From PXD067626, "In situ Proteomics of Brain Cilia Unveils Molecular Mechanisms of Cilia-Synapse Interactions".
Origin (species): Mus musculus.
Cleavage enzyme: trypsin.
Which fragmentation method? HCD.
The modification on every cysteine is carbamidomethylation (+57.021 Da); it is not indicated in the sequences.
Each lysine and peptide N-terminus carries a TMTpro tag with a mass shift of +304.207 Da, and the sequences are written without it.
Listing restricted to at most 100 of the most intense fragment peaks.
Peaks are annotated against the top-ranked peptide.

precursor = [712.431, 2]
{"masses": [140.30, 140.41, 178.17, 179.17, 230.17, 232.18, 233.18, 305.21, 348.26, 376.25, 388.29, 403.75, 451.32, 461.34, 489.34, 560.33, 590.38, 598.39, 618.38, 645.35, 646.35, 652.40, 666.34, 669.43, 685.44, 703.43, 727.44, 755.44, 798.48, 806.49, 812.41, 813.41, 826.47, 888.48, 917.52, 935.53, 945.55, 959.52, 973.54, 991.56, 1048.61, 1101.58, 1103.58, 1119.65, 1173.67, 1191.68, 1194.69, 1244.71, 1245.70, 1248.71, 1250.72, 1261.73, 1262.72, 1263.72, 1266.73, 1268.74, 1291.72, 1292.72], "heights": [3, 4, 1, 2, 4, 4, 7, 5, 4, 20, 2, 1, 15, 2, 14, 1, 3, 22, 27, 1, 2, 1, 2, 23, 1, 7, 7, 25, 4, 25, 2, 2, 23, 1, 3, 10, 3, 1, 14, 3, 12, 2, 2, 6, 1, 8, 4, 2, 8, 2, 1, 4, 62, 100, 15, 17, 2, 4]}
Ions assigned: y1 (451.32) | y2 (598.39) | y3 (669.43) | y4 (806.49) | y4 2+ (403.75) | y5 (935.53) | y6 (1048.61) | b1 (376.25) | b2 (489.34) | b3 (618.38) | b4 (755.44) | b5 (826.47) | b6 (973.54) | y3-NH3 (652.40) | y5-H2O (917.52) | a1 (348.26) | a2 (461.34) | a3 (590.38) | a4 (727.44) | a5 (798.48) | a6 (945.55) | p-H2O 2+ (703.43) | whole tag (305.21)
Interpretation: ALEHAFK
Assignment confidence: 99%
Modifications: only the fixed ones
Backbone bonds with an ion: 6 of 6
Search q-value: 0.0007
Protein match: Cytoplasmic dynein 1 heavy chain 1 (Dync1h1, Q9JHU4)
Species: Mus musculus
Measured neutral mass: 1422.847 Da